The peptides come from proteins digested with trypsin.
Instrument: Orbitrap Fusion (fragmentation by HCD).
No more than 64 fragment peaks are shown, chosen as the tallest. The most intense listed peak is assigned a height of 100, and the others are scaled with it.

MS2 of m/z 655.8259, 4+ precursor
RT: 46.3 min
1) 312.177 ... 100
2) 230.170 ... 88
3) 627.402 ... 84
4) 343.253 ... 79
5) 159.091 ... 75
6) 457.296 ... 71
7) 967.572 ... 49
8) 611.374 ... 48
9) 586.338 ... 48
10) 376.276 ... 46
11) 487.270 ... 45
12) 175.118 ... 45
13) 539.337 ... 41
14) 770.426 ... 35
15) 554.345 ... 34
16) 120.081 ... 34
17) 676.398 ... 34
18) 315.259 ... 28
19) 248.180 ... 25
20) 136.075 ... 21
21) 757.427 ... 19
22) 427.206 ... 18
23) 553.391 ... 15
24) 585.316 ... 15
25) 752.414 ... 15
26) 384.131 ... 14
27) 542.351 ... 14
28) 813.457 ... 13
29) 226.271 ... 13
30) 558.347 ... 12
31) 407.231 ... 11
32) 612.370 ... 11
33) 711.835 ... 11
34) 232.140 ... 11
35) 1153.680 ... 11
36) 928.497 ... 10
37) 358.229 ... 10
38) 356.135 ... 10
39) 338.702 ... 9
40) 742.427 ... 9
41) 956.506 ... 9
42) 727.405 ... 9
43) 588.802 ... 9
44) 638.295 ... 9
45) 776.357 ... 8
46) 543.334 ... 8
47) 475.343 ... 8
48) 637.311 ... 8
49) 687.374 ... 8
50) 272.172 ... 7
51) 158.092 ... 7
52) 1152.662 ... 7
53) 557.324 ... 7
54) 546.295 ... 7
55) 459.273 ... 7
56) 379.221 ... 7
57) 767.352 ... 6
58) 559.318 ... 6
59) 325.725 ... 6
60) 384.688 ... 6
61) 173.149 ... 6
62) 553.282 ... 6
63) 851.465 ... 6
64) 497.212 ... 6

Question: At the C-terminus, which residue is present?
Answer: K, lysine.

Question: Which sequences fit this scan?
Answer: [TMT6plex]-QEVPSWLEN[Deamidated]MAYEHHYK[TMT6plex], probability 0.95

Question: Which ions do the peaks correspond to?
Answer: 136.075 Imm-Y, 159.091 Imm-W, 230.170 whole tag, 338.702 y3 2+, 358.229 b1, 376.276 y1, 407.231 y4 2+, 459.273 a2, 487.270 b2, 539.337 y2, 553.282 y6 2+, 558.347 a3, 586.338 b3, 588.802 y7 2+, 676.398 y3, 711.835 y9 2+, 742.427 a5, 752.414 b5-H2O, 767.352 y10-H2O 2+, 770.426 b5, 776.357 y10 2+, 813.457 y4, 956.506 b6

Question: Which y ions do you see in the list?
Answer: y1, y2, y3, y4, y6, y7, y9 and y10.